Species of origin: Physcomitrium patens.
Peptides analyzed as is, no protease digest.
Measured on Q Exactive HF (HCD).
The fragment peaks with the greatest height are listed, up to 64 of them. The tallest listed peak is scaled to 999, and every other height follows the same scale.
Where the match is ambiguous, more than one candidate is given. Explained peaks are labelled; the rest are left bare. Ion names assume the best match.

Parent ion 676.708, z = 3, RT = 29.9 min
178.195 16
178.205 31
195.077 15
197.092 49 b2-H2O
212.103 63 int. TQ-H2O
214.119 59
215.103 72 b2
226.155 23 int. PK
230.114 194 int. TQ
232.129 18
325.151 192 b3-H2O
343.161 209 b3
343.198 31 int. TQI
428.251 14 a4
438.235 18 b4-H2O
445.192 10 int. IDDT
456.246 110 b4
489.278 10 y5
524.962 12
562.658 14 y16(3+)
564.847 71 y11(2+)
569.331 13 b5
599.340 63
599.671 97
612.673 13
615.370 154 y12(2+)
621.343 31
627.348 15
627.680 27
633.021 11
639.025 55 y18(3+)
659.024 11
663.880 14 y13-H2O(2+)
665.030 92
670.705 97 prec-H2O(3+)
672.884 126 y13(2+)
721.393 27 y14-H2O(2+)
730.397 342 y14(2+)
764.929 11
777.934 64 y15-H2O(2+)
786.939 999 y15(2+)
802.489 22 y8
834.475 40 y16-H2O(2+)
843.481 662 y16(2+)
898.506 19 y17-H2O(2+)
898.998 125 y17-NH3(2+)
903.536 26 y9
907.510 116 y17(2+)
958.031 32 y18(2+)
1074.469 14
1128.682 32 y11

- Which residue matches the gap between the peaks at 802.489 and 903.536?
  Gap 101.047: threonine (T), residue mass 101.048.

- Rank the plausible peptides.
  [Acetyl]-ATQIIDDTPKTKGKRSGLG
Estimated probability: 99%